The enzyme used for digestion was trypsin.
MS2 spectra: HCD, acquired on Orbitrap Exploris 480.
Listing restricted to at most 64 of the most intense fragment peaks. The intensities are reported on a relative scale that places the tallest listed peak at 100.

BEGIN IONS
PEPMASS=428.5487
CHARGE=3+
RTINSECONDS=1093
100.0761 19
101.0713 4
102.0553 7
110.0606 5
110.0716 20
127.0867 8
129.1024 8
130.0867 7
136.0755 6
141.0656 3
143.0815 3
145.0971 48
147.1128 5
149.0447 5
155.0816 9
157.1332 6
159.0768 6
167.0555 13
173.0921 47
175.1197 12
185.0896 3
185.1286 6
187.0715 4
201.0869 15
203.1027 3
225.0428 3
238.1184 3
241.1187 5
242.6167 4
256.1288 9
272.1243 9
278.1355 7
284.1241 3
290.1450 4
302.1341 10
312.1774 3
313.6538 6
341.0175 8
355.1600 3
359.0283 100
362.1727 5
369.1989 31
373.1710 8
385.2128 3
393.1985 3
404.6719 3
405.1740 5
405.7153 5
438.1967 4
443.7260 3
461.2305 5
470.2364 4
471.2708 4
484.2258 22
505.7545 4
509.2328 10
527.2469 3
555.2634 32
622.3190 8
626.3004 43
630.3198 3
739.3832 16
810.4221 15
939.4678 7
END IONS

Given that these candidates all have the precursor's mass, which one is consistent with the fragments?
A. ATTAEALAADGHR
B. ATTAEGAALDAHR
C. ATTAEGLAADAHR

Option A. Series b and y, matched ions: 16 for A, 9 for B and 9 for C.

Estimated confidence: 99%
Fragment assignments:
m/z 102.06: immonium E
m/z 110.07: immonium H
m/z 143.08: internal AA
m/z 145.10: a2
m/z 155.08: b2-H2O
m/z 157.13: internal AL-CO
m/z 159.08: internal AD-CO
m/z 173.09: b2
m/z 175.12: y1
m/z 185.13: internal AL
m/z 187.07: internal AD
m/z 201.09: internal AE
m/z 203.10: internal TT
m/z 242.62: y4²⁺
m/z 256.13: b3-H2O
m/z 272.12: internal AEA
m/z 278.14: y5²⁺
m/z 284.12: internal TAE-H2O
m/z 302.13: internal TAE
m/z 312.18: y2
m/z 313.65: y6²⁺
m/z 369.20: y3
m/z 373.17: internal TAEA
m/z 405.72: y8²⁺
m/z 461.23: y9-H2O²⁺
m/z 470.24: y9²⁺
m/z 484.23: y4
m/z 505.75: y10²⁺
m/z 527.25: b6-H2O
m/z 555.26: y5
m/z 626.30: y6
m/z 739.38: y7
m/z 810.42: y8
m/z 939.47: y9